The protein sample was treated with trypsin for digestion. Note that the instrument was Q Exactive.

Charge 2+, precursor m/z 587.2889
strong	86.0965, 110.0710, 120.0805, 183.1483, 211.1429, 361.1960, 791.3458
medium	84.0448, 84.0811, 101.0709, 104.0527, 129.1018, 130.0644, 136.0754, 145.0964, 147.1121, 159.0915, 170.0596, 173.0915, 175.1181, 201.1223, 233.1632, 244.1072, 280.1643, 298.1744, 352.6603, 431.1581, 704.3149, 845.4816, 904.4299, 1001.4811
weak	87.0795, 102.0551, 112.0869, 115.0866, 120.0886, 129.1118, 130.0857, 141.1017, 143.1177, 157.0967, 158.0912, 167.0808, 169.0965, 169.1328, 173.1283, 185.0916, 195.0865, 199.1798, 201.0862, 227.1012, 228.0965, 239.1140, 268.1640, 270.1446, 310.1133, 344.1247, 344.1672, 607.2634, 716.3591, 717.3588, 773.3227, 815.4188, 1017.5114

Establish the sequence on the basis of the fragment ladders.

Precursor (2+) at m/z 587.2889: neutral mass 1172.563 Da.

y ions, from the C-terminus, starting at water plus a proton (19.018):
y1 175.1181: +156.1003 = R
y2 361.1960: +186.0779 = W
y4 607.2634: +246.0674 = possibly D + M (order not shown)
y5 704.3149: +97.0515 = P
y6 791.3458: +87.0309 = S
y7 904.4299: +113.0841 = L/I
y8 1001.4811: +97.0512 = P
Beyond the last y ion, up to the whole peptide (MH+): 172.09 = possibly A + T (order not shown)

b series, read from the N-terminus, starting from a proton (1.007):
b2 173.0915: +172.0842 = possibly A + T (order not shown)
b3 270.1446: +97.0531 = P

What the steps support is (172.0842 Da)PLSP(246.0674 Da)WR; they leave the rest open. Mass does not tell L from I, so L stands for either.

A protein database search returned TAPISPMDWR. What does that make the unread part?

172.0842: TA, 172.085 by calculation
246.0674: MD, 246.067 by calculation
Total: 1172.565 Da calculated, 1172.563 Da from the precursor.

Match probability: 0.99
Peak identities: Imm-L/I (86.0965), Imm-M (104.0527), Imm-R-NH3 (112.0869), Imm-R (129.1118), internal AP-CO (141.1017), a2 (145.0964), internal SP-CO (157.0967), y1-NH3 (158.0912), Imm-W (159.0915), internal SP-H2O (167.0808), internal AP (169.0965), b2 (173.0915), internal IS-CO (173.1283), y1 (175.1181), internal PI-CO (183.1483), internal SP (185.0916), internal IS (201.1223), internal PI (211.1429), b3 (270.1446), internal PIS-H2O (280.1643), internal PIS (298.1744), internal PMD (344.1247), y2-NH3 (344.1672), y5²⁺ (352.6603), y2 (361.1960), internal SPMD (431.1581), y4 (607.2634), y5 (704.3149), y6 (791.3458), y7 (904.4299), y8 (1001.4811)